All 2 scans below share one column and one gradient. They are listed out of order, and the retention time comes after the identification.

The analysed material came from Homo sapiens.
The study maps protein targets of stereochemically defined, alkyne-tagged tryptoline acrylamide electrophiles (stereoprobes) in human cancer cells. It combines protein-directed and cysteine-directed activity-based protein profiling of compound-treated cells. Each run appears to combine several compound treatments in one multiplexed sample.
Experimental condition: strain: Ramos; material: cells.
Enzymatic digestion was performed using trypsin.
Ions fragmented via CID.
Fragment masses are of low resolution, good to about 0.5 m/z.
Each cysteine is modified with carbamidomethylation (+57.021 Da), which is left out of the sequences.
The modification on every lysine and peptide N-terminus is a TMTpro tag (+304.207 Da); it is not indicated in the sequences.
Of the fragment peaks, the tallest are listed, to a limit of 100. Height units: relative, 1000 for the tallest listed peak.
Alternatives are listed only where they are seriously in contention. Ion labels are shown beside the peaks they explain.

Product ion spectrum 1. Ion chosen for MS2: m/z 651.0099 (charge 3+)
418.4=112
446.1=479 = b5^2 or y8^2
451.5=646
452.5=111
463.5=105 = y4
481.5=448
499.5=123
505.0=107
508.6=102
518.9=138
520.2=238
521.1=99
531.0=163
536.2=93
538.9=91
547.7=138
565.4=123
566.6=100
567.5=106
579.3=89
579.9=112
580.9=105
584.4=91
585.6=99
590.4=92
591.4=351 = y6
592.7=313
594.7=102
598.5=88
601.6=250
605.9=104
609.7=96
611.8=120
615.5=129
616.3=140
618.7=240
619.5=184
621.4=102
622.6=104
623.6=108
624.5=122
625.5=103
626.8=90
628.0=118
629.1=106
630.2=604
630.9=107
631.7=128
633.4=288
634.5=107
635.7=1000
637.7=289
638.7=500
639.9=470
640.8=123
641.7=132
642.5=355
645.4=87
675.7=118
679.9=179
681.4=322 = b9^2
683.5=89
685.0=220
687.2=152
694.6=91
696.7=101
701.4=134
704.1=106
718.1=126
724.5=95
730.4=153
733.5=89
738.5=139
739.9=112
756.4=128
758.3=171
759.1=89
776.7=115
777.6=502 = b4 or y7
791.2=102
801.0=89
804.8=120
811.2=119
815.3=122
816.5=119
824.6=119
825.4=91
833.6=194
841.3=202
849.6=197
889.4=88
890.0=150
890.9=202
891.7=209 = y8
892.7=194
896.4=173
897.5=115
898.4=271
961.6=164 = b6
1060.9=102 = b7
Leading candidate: QQTDIAVNWAGGLHH
Confidence in the match: 95%
RT: 51.7 min

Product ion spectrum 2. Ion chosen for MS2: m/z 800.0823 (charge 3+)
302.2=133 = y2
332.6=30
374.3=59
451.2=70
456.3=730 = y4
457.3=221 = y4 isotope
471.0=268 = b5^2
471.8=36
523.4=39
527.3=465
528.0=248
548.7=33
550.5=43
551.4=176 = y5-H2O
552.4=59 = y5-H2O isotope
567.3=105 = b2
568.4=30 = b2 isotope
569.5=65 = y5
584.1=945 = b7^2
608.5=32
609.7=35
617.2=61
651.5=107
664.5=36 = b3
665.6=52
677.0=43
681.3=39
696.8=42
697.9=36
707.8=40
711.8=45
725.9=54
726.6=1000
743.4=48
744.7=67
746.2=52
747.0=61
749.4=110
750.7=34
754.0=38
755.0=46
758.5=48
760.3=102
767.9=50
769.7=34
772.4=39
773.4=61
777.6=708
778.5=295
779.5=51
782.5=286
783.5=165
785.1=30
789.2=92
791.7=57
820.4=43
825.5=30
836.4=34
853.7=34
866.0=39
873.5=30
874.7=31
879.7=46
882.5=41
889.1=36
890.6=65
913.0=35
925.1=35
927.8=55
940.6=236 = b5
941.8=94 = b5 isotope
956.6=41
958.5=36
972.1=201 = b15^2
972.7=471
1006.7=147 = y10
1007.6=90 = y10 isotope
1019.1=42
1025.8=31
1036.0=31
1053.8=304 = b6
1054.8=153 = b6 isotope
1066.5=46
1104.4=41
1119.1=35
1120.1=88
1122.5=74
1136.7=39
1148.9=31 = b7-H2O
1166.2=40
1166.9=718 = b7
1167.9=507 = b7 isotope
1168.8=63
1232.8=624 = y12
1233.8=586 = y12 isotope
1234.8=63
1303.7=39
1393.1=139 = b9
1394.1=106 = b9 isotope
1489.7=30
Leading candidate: DFPFELIPEPPEGGLPGPW
Confidence in the match: 99%
RT: 178.3 min